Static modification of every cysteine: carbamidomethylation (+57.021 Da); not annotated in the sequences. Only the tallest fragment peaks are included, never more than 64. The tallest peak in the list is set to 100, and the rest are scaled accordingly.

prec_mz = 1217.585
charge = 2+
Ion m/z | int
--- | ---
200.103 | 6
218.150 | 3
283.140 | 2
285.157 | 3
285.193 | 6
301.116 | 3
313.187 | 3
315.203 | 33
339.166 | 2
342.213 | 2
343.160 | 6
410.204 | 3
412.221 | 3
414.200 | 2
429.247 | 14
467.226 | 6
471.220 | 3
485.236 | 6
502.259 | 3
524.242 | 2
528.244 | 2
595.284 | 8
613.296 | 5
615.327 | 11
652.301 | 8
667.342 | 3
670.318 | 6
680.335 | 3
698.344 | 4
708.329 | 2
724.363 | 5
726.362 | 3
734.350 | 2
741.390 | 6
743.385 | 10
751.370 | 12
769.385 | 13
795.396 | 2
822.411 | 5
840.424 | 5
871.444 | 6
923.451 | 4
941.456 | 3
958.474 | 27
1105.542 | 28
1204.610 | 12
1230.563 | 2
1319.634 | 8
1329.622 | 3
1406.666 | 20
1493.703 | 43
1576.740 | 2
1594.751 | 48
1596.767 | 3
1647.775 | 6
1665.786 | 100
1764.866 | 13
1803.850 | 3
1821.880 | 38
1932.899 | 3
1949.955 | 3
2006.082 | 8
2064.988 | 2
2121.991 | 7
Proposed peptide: AAGLGDQGVATSSDVFSQQWNPAK
Probability correct: 99%
Modifications: none
Calculated monoisotopic mass: 2433.1561 Da
Intensity explained: 92%
Cleavages seen: 20 of 23
Order taken from the database: A1-G3, A23-K24
Explained peaks: b3+ at 200.103; y2+ at 218.150; internal-NPA at 283.140; internal-QGV at 285.157; a4+ at 285.193; internal-GDQ at 301.116; b4+ at 313.187; y3+ at 315.203; internal-GLGD at 343.160; y4-NH3+ at 412.221; internal-LGDQ at 414.200; y4+ at 429.247; b6-H2O+ at 467.226; b6+ at 485.236; b7-H2O+ at 595.284; b7+ at 613.296; y5+ at 615.327; b8-H2O+ at 652.301; b8+ at 670.318; y6-NH3+ at 726.362; a9+ at 741.390; y6+ at 743.385; b9-H2O+ at 751.370; b9+ at 769.385; b10-H2O+ at 822.411; b10+ at 840.424; y7+ at 871.444; b11-H2O+ at 923.451; y8+ at 958.474; y9+ at 1105.542; y10+ at 1204.610; b14+ at 1230.563; y11+ at 1319.634; b15+ at 1329.622; y12+ at 1406.666; y13+ at 1493.703; y14-H2O+ at 1576.740; y14+ at 1594.751; y15-H2O+ at 1647.775; y15+ at 1665.786; y16+ at 1764.866; y17-H2O+ at 1803.850; y17+ at 1821.880; y18-NH3+ at 1932.899; y18+ at 1949.955; y19+ at 2064.988; y20+ at 2121.991

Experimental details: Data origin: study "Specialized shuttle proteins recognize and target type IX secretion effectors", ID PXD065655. Organism: Flavobacterium johnsoniae. The sample: strain: CJ1827 (streptomycin-resistant derivative of ATCC 17061); material: cell lysate; medium: Casitone Yeast Extract (CYE); extract: anti-GFP co-immunoprecipitation after DSSO cross-linking. Protein digestion was performed with trypsin. Spectrometer: Q Exactive Plus. Charge deconvolution was applied to those fragments whose charge was readable.